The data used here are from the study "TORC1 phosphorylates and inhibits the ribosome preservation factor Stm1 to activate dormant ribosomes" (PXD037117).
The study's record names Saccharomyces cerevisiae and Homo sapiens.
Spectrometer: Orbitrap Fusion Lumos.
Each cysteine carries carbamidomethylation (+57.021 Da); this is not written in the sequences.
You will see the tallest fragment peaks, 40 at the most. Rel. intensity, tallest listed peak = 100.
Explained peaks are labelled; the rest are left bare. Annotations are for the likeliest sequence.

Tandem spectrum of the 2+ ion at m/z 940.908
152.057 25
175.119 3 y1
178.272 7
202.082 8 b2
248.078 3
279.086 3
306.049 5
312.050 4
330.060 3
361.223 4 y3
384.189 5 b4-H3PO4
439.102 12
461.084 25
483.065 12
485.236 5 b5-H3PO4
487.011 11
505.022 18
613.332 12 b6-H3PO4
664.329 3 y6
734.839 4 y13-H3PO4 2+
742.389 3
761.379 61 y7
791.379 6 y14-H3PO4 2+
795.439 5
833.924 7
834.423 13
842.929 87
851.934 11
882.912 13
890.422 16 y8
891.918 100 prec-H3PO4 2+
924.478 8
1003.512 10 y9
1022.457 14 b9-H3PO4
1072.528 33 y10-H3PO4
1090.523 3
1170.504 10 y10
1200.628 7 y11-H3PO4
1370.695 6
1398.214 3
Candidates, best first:
* SNIS(+79.97)TKS(+79.97)LEPSSESVR: 90%
* SNIST(+79.97)KS(+79.97)LEPSSESVR: 5%
Mods: phosphorylation on S4 and phosphorylation on S7 | Theoretical neutral mass: 1879.7966 Da | Backbone bonds with an ion: 8 of 15 | Observed mass: 1879.801 Da | Order not fixed by the main ion series: S1-N2, I3-K6, S11-E13, S14-V15